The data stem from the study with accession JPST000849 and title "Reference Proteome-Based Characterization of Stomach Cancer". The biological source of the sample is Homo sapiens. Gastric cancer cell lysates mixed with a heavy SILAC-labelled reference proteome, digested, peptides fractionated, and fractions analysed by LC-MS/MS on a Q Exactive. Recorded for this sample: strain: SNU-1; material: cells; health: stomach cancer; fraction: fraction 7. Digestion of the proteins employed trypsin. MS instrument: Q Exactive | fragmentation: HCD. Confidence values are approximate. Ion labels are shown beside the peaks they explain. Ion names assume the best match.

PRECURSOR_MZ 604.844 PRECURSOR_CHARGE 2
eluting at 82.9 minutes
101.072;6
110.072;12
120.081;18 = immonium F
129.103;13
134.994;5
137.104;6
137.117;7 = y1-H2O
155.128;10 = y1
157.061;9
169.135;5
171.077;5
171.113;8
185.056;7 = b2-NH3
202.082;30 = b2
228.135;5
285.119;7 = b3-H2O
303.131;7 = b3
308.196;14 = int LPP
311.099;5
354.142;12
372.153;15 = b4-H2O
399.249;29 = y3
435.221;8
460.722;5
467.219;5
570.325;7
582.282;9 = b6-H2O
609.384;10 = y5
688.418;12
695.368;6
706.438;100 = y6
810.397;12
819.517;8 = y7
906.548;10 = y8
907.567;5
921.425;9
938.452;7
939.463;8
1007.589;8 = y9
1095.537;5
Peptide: SNTSLPPLPFK[Label:13C(6)15N(2)] - near certain
PTMs: a heavy SILAC label on K11
Share of listed intensity explained: 61%
Backbone bonds with an ion: 7 of 10
From protein: Proliferation marker protein Ki-67 (MKI67, P46013)
Residues: 2987-2997
Observed mass: 1207.673 Da